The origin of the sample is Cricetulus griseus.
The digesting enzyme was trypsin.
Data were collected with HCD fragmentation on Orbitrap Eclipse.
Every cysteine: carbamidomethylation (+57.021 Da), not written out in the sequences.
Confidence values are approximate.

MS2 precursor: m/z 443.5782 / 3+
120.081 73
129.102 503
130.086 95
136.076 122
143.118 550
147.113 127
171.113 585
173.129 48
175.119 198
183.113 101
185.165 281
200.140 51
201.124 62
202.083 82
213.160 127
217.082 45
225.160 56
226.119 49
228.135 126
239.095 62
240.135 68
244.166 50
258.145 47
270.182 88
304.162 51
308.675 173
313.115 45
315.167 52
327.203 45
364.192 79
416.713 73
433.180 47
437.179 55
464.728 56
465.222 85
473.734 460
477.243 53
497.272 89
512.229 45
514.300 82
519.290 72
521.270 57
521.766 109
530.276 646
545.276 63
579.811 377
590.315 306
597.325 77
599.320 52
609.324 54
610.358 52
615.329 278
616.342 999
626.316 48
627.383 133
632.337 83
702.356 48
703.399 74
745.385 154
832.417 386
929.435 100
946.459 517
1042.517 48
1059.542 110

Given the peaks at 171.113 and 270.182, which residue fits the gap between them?
For a gap of 99.069, the match is valine (V), with residue mass 99.068.

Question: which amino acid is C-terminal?
The residue is arginine (R).

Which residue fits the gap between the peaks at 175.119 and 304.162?
For a gap of 129.043, the match is glutamate (E), with residue mass 129.043.

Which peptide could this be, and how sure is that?
VAVLNSEPSKER (almost certain, 99%)

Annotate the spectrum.
y1 at 175.119; y2 at 304.162; y4 at 519.290; y5 at 616.342; y5++ at 308.675; y6 at 745.385; y7 at 832.417; y7++ at 416.713; y8 at 946.459; y8++ at 473.734; y9 at 1059.542; y9++ at 530.276; y10++ at 579.811; y11++ at 615.329; b2 at 171.113; b3 at 270.182; y5-NH3 at 599.320; y6-H2O++ at 364.192; y8-NH3 at 929.435; y8-H2O++ at 464.728; y8-NH3++ at 465.222; y9-NH3 at 1042.517; y9-H2O++ at 521.270; y9-NH3++ at 521.766; a2 at 143.118; int VL-CO at 185.165; int LN-CO at 200.140; int NS at 202.083; int VL at 213.160; int SE at 217.082; int LN at 228.135; int KE-H2O at 240.135; int KE at 258.145; int LNS at 315.167; int VLN at 327.203

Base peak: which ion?
What appears at m/z 616.342 is y5, namely the last 5 residues (PSKER), charge 1+.

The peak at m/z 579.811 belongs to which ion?
m/z: 579.811 | Ion: y10++ | Description: the last 10 residues (VLNSEPSKER), charge 2+

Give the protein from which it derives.
Protein RRP5 homolog (Pdcd11, A0A061IFF9), residues 594 to 605 (not unique: other genes encoding it, 2).